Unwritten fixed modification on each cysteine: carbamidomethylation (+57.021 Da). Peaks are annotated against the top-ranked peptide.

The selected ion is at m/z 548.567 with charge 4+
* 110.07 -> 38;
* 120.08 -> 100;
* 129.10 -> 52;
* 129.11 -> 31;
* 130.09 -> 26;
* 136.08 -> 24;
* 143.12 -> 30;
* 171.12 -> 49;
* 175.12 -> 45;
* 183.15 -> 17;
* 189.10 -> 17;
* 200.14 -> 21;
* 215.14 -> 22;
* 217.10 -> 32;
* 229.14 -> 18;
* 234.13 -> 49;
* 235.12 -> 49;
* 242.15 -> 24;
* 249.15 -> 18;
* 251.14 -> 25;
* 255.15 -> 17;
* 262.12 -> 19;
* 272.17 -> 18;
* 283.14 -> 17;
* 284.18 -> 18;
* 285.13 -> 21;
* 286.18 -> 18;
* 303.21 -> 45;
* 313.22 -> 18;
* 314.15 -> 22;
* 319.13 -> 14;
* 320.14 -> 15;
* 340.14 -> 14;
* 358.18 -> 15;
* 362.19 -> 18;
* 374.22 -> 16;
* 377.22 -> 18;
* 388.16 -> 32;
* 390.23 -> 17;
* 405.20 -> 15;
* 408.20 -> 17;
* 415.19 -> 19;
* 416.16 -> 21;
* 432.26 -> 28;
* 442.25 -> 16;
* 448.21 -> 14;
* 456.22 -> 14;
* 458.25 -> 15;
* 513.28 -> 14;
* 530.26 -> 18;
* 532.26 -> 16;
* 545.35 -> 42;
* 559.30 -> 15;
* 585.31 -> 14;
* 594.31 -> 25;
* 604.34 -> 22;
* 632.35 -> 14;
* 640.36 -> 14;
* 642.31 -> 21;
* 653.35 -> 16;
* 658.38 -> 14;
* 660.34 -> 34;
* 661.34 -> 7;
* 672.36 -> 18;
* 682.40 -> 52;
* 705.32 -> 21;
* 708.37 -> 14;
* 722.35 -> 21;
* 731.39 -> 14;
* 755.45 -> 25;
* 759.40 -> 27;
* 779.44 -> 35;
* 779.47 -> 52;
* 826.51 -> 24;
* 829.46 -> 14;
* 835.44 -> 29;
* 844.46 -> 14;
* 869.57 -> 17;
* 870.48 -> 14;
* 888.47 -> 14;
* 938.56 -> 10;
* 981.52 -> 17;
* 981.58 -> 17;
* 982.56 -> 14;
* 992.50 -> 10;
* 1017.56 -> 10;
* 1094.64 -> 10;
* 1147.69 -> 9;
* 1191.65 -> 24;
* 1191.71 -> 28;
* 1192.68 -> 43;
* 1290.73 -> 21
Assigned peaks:
ion	m/z
y1 +R	175.12
y2 +K	303.21
y3 +E	432.26
y4 +L	545.35
y5 +H	682.40
y6 +P	779.44
y6(2+)	390.23
y9 +LTT	1094.64
y10 +P	1191.71
y11 +V	1290.73
b3 +LGA	242.15
y2-17	286.18
b10-18(2+)	442.25
b11-18	982.56
b13-18	1192.68
a2	143.12
imm. H	110.07
imm. F	120.08
Leading candidate: LGAVGGNGFKVPLTTPHLEKR, 0.99
Chemical formula: C99H163N29O27; Theoretical neutral mass: 2190.2273 Da; Share of listed intensity explained: 29%; Cleavages seen: 10 of 20; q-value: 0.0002; Protein's organism: Mus musculus; Precursor neutral mass: 2190.239 Da

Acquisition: The sample derives from Mus musculus. Conditions of this sample: material: testis; genotype: PRSS37-EGFP knock-in heterozygous; extract: anti-GFP immunoprecipitation. Cleavage enzyme: trypsin. Tandem mass spectra were obtained on TripleTOF 5600.